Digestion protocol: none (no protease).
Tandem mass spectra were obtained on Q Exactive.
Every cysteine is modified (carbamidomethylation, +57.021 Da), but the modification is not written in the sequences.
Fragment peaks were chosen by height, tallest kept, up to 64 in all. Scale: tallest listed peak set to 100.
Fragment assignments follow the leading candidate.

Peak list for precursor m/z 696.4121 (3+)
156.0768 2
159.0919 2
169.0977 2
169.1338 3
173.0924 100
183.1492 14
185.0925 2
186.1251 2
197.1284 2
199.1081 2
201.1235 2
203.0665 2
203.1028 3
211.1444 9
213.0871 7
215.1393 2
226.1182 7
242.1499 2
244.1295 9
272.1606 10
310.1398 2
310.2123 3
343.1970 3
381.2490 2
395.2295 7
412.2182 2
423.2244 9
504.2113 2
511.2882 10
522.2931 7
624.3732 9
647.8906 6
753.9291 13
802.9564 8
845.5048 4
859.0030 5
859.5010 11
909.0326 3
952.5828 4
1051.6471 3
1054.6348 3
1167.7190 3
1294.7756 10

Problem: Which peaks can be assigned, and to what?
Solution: y2 173.0924; y3 272.1606; b2 244.1295; b4 412.2182; b5 511.2882; b6 624.3732; b9 952.5828; b12 1294.7756; b12(2+) 647.8906; b14(2+) 753.9291; b16(2+) 859.0030; b2-H2O 226.1182; internal PA 169.0977; internal VP-CO 169.1338; internal PI-CO 183.1492; internal DP-CO 185.0925; internal VP 197.1284; internal SL 201.1235; internal PI 211.1444; internal DP 213.0871; internal LT 215.1393; internal IQ 242.1499; internal PDP 310.1398; internal PIV 310.2123; internal TIQ 343.1970; internal PAVI 381.2490; internal PDPI 423.2244; internal PDPIV 522.2931

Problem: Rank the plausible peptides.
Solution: KDPAVIKSLTIQPDPIVVPG
P(correct): 0.99

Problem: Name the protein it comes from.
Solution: Ganglioside GM2 activator (Gm2a, Q60648, Mus musculus), residues 43 to 62.